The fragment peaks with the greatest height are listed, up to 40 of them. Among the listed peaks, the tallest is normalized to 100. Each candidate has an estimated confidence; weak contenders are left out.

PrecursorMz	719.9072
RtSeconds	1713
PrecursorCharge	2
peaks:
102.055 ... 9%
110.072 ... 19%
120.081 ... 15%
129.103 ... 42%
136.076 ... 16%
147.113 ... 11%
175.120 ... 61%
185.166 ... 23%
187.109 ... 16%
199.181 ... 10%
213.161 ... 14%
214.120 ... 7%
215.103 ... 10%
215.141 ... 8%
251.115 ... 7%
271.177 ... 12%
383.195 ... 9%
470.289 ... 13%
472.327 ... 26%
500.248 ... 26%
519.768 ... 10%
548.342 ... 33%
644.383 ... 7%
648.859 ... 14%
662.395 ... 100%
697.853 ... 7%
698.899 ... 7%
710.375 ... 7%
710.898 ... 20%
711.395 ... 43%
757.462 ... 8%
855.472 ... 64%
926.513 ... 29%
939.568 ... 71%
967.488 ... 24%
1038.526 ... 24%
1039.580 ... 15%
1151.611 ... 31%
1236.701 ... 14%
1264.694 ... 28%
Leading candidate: DVERPQLEALIR, 99%
Modifications: none | Elemental formula: C62H107N19O20 | Bonds covered: 8 of 11 | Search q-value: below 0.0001 | Precursor neutral mass: 1437.800 Da | Stretches of unproven order: P5-E8
Interpreted peaks: 175.12 y1 | 472.33 y4 | 939.57 y8 | 470.29 y8^2 | 548.34 y9^2 | 662.40 y11^2 | 215.10 b2 | 500.25 b4 | 967.49 b8 | 1038.53 b9 | 519.77 b9^2 | 1151.61 b10 | 1264.69 b11 | 271.18 y2-17 | 187.11 a2 | 1236.70 a11 | 710.90 precursor-18^2 | 711.40 precursor-17^2 | 102.06 Imm-E

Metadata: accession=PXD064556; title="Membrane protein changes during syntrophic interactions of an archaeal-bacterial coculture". The study's record names Nitratidesulfovibrio vulgaris str. Hildenborough and Methanococcus maripaludis S2. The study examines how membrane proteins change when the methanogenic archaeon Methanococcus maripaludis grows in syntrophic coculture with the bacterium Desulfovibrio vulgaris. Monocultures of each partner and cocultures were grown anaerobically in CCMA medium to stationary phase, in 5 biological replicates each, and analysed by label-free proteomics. Recorded for this sample: material: whole cells; medium: CCMA medium, anaerobic, 37 °C; time: stationary phase. Proteins were proteolysed with trypsin. Fragmentation: HCD; instrument: Orbitrap Exploris 480.